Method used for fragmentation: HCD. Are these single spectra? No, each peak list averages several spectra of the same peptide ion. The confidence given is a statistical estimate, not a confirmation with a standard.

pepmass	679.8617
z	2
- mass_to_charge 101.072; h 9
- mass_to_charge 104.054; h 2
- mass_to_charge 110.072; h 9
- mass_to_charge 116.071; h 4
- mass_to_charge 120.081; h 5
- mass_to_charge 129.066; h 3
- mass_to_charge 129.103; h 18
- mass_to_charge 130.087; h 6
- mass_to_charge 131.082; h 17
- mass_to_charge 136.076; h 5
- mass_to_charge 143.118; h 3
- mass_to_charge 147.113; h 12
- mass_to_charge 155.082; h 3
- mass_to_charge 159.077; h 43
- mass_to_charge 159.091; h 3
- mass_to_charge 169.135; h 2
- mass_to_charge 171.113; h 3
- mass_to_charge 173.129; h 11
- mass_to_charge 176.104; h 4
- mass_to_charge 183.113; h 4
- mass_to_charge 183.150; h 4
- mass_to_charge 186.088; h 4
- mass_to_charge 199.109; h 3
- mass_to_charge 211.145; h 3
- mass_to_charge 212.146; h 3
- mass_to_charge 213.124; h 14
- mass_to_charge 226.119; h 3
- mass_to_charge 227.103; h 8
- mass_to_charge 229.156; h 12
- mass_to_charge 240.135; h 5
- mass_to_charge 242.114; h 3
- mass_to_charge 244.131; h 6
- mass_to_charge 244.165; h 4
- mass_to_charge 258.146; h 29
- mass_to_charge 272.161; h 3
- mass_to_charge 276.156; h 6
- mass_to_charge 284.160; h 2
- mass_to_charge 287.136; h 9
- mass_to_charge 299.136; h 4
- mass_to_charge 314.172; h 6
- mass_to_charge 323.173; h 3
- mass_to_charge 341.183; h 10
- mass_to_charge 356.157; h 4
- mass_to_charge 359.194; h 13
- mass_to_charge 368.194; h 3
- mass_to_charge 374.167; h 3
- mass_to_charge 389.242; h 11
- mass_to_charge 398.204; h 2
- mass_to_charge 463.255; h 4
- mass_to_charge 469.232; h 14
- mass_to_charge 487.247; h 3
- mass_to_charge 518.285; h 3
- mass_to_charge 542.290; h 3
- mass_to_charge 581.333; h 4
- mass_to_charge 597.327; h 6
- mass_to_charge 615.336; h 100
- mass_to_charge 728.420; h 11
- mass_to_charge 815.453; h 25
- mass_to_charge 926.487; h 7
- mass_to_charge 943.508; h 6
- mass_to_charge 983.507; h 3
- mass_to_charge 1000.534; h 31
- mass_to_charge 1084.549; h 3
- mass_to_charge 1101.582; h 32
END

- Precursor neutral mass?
  It is 1357.709 Da, since (m/z − 1.00728) × 2 gives that value.

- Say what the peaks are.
  101.072 = imm(Q); 129.103 = y1-H2O; 130.087 = y1-NH3; 131.082 = a2; 143.118 = internal AV-CO; 147.113 = y1; 159.077 = b2; 171.113 = internal AV; 183.150 = internal IP-CO; 186.088 = internal GQ; 199.109 = internal PE-CO; 211.145 = internal IP; 227.103 = internal PE; 240.135 = b3-H2O; 258.146 = b3; 272.161 = internal AVT; 276.156 = y2; 287.136 = internal TGQ; 341.183 = b4-H2O; 359.194 = b4; 374.167 = internal TGQS; 389.242 = y3; 398.204 = b5-H2O; 463.255 = y8-H2O++; 469.232 = internal PELE; 518.285 = y4; 542.290 = y10-H2O++; 597.327 = y5-H2O; 615.336 = y5; 728.420 = y6; 815.453 = y7; 926.487 = y8-NH3; 943.508 = y8; 983.507 = y9-NH3; 1000.534 = y9; 1084.549 = y10-NH3; 1101.582 = y10

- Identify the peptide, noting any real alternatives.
  SAVTGQSIPELEK [very strong, 99%]

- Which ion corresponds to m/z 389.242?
  Peak m/z 389.242 -> y3: the last 3 residues (LEK), charge 1+.